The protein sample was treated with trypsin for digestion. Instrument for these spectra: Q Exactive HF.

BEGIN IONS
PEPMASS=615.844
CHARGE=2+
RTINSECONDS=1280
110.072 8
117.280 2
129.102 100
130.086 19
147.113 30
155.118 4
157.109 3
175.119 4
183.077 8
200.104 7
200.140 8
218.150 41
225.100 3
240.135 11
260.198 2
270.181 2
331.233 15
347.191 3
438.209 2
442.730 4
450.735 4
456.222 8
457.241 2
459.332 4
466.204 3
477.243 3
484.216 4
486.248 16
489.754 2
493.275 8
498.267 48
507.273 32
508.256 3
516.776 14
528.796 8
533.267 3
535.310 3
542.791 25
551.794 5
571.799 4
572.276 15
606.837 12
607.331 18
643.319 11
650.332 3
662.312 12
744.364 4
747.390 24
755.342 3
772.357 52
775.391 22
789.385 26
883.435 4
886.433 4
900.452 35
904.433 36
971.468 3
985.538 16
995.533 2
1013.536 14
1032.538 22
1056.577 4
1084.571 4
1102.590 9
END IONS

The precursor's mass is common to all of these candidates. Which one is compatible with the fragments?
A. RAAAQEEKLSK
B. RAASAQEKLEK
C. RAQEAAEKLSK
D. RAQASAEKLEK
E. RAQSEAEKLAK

Choice E, RAQSEAEKLAK. b and y ions matched in the spectrum: 4 for A, 3 for B, 4 for C, 3 for D and 13 for E.

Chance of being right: 0.99
Peaks accounted for: y(1)-H2O at 129.102, y(1)-NH3 at 130.086, y(1) at 147.113, y(2)-H2O at 200.140, y(2) at 218.150, y(3) at 331.233, b(8)++ at 450.735, y(4) at 459.332, y(9)-H2O++ at 493.275, b(9)-H2O++ at 498.267, b(9)++ at 507.273, b(10)++ at 542.791, b(5) at 572.276, p-H2O++ at 606.837, p-NH3++ at 607.331, b(6) at 643.319, a(7) at 744.364, b(7) at 772.357, b(8)-NH3 at 883.435, b(8) at 900.452, y(9)-H2O at 985.538, b(9)-H2O at 995.533, b(9) at 1013.536, y(10)-H2O at 1056.577, b(10) at 1084.571
Likely also present: AQKELEEQTR, charge 2, m/z 616.32; its peaks: y(1) at 175.119, b(2) at 200.104, b(4) at 457.241, y(4) at 533.267, y(5) at 662.312, y(6) at 775.391, y(7) at 904.433, y(8) at 1032.538